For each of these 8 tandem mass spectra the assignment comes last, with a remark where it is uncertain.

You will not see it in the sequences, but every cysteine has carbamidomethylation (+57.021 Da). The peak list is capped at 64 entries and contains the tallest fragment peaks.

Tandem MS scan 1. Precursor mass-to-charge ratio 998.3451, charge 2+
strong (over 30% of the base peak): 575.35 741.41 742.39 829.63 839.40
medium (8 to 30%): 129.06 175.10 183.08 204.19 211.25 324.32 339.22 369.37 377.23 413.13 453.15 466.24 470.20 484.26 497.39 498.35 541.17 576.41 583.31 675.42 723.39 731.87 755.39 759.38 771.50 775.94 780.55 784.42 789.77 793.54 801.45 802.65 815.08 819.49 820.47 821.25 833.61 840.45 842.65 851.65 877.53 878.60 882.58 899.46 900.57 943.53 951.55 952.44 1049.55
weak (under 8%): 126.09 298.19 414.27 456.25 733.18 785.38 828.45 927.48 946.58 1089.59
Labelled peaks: 175.10 -> y1 | 377.23 -> y3 | 466.24 -> b4-H3PO4 | 575.35 -> y5 | 576.41 -> y5 isotope | 741.41 -> y7-H3PO4 | 742.39 -> y6 | 839.40 -> y7 | 840.45 -> y7 isotope | 951.55 -> y9-H3PO4 | 952.44 -> y8 | 1049.55 -> y9
Putative IDs:
  T(ph)SS(ph)KESS(ph)PIPS(ph)PTSDR (prob. 20%)
  TS(ph)S(ph)KESS(ph)PIPS(ph)PTSDR (prob. 15%)
  T(ph)S(ph)SKESS(ph)PIPS(ph)PTSDR (prob. 15%)
  TS(ph)SKES(ph)S(ph)PIPS(ph)PTSDR (prob. 10%)
Positional isomers that this scan does not fully resolve.

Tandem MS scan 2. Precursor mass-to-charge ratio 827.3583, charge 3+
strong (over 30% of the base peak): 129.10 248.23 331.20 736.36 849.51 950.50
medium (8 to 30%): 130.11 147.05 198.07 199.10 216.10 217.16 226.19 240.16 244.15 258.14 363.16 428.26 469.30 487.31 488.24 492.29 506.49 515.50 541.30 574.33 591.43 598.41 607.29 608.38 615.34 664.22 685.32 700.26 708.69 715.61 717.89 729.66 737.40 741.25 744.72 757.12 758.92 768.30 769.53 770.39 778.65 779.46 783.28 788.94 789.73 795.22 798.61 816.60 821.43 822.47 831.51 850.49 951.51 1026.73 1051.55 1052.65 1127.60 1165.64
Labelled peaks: 129.10 -> y1-H2O | 147.05 -> y1 | 216.10 -> b2 | 244.15 -> b5++ | 248.23 -> y2 | 331.20 -> b3 | 363.16 -> y3 | 469.30 -> b5-H2O | 487.31 -> b5 | 492.29 -> y4 | 598.41 -> b6-NH3 | 607.29 -> y5 | 615.34 -> b6 | 715.61 -> b13++ | 736.36 -> y6 | 737.40 -> y6 isotope | 816.60 -> b15++ or y14-H2O++ | 821.43 -> prec-H2O+++ | 831.51 -> b8 | 849.51 -> y7 | 850.49 -> y7 isotope | 950.50 -> y8 | 951.51 -> y8 isotope | 1026.73 -> y19-H3PO4++ | 1051.55 -> y9 | 1052.65 -> y9 isotope | 1127.60 -> y21-H3PO4++ | 1165.64 -> y10
Putative IDs:
  KSDGVKESSES(ph)TNTTIEDEDTK (prob. 30%)
  KSDGVKESS(ph)ESTNTTIEDEDTK (prob. 30%)
  KSDGVKES(ph)SESTNTTIEDEDTK (prob. 25%)
  KSDGVKESSEST(ph)NTTIEDEDTK (prob. 10%)
Positional isomers that this scan does not fully resolve.

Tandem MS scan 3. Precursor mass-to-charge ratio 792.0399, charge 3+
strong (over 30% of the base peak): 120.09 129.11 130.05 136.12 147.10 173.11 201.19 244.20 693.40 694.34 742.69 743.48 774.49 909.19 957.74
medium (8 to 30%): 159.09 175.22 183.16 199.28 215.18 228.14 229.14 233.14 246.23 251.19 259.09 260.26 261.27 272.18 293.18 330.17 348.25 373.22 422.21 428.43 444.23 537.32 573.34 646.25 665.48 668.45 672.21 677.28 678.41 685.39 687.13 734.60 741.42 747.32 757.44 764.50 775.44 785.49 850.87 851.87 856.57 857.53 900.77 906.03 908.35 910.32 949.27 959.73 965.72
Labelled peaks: 120.09 -> imm. F | 129.11 -> y1-H2O | 147.10 -> y1 | 173.11 -> a2 | 183.16 -> b2-H2O | 201.19 -> b2 | 260.26 -> y2 | 330.17 -> b3-H2O | 348.25 -> b3 | 373.22 -> y3 | 444.23 -> y4 | 573.34 -> y5 | 741.42 -> y7-H3PO4 | 785.49 -> y14++ | 851.87 -> b15++ | 856.57 -> y8-H3PO4 | 857.53 -> y8-H3PO4 isotope | 957.74 -> y17++
Putative IDs:
  EAFLNTEDKGDSLDS(ph)VEALIK (prob. 70%)
  EAFLNTEDKGDS(ph)LDSVEALIK (prob. 25%)
  EAFLNT(ph)EDKGDSLDSVEALIK (prob. 5%)
Positional isomers that this scan does not fully resolve.

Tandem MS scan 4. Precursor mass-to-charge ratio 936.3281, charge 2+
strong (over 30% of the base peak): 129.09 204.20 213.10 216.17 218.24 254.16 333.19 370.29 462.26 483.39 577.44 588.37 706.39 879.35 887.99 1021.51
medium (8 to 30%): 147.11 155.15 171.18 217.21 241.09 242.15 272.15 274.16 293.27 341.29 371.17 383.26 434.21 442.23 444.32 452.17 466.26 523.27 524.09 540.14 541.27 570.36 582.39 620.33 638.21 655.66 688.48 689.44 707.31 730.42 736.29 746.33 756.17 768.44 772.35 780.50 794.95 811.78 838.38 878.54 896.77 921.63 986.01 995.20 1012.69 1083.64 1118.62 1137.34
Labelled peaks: 129.09 -> y1-H2O | 147.11 -> y1 | 218.24 -> y2 | 333.19 -> y3 | 444.32 -> y4-H2O | 462.26 -> y4 | 577.44 -> y5 | 638.21 -> a5 | 706.39 -> y6 | 707.31 -> y6 isotope | 1021.51 -> y9
Putative IDs:
  ESS(ph)DS(ph)ANTTIEDEDAK (prob. 55%)
  ES(ph)SDS(ph)ANTTIEDEDAK (prob. 20%)
  ES(ph)S(ph)DSANTTIEDEDAK (prob. 10%)
Positional isomers that this scan does not fully resolve.

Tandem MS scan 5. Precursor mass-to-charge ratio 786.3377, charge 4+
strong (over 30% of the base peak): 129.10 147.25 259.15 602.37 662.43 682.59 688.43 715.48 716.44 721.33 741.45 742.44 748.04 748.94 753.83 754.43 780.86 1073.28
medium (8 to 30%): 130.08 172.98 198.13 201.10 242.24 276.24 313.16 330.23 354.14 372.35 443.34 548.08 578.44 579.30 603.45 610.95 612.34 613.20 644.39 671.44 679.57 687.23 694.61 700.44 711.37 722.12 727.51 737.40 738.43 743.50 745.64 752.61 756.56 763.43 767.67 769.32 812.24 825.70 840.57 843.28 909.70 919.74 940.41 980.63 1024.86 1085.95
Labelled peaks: no assignments
Putative IDs: unassigned

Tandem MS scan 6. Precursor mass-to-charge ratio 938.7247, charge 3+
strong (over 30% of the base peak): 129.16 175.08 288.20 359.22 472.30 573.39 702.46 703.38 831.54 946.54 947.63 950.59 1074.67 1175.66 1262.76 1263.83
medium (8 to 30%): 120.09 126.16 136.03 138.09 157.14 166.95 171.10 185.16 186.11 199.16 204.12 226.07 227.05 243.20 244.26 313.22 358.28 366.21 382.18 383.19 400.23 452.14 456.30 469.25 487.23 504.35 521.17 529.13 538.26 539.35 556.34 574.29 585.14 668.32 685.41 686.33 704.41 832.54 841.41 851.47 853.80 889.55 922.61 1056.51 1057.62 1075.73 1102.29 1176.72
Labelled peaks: 120.09 -> imm. F | 157.14 -> b2-H3PO4 or y1-H2O | 175.08 -> y1 | 288.20 -> y2 | 358.28 -> b4-H3PO4 | 359.22 -> y3 | 472.30 -> y4 | 487.23 -> b5-H3PO4 | 556.34 -> y5-NH3 | 573.39 -> y5 | 585.14 -> b5 | 685.41 -> y6-NH3 | 702.46 -> y6 | 831.54 -> y7 | 832.54 -> y7 isotope | 946.54 -> y8 | 947.63 -> y8 isotope | 1074.67 -> y9 | 1075.73 -> y9 isotope | 1175.66 -> y10 | 1176.72 -> y10 isotope | 1262.76 -> y11 | 1263.83 -> y11 isotope
Putative IDs:
  SS(ph)SNESFSSNQSTESTQDEETLALR (prob. 55%)
  S(ph)SSNESFSSNQSTESTQDEETLALR (prob. 20%)
  SSS(ph)NESFSSNQSTESTQDEETLALR (prob. 15%)
Positional isomers that this scan does not fully resolve.

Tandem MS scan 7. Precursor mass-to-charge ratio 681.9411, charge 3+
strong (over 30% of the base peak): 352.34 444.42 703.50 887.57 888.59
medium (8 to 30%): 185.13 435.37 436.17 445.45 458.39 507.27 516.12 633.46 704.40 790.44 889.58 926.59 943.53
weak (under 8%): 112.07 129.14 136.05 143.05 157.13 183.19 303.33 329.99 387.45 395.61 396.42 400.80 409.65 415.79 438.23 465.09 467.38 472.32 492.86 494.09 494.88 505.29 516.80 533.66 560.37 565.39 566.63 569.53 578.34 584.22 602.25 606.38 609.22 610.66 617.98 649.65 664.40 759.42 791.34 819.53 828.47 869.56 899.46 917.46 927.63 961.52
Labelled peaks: 303.33 -> y2 | 352.34 -> y6++ | 435.37 -> y8-H2O++ | 444.42 -> y8++ | 505.29 -> y4 | 606.38 -> y5 | 703.50 -> y6 | 704.40 -> y6 isotope | 790.44 -> y7 | 791.34 -> y7 isotope | 887.57 -> y8
Putative IDs:
  TS(ph)S(ph)KESS(ph)PIPSPTSDRK (prob. 35%)
  T(ph)SS(ph)KESS(ph)PIPSPTSDRK (prob. 15%)
  T(ph)S(ph)SKESS(ph)PIPSPTSDRK (prob. 15%)
  TS(ph)SKES(ph)S(ph)PIPSPTSDRK (prob. 10%)
Positional isomers that this scan does not fully resolve.

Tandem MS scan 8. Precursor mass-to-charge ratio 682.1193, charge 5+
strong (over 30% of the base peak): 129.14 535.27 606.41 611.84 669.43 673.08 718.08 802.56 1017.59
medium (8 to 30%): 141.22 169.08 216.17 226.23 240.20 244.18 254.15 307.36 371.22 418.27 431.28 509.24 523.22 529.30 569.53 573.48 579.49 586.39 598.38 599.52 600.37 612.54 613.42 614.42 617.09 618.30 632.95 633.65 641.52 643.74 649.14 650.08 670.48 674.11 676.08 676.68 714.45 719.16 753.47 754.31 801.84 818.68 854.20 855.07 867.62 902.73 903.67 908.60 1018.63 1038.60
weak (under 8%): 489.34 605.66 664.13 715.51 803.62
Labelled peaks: no assignments
Putative IDs: no peptide assigned

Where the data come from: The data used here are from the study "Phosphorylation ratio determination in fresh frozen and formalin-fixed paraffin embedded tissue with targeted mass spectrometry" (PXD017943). In terms of species, the sample is from Homo sapiens. Spectra were acquired on Orbitrap Fusion Lumos. Expect fragment mass errors of up to 0.5 m/z.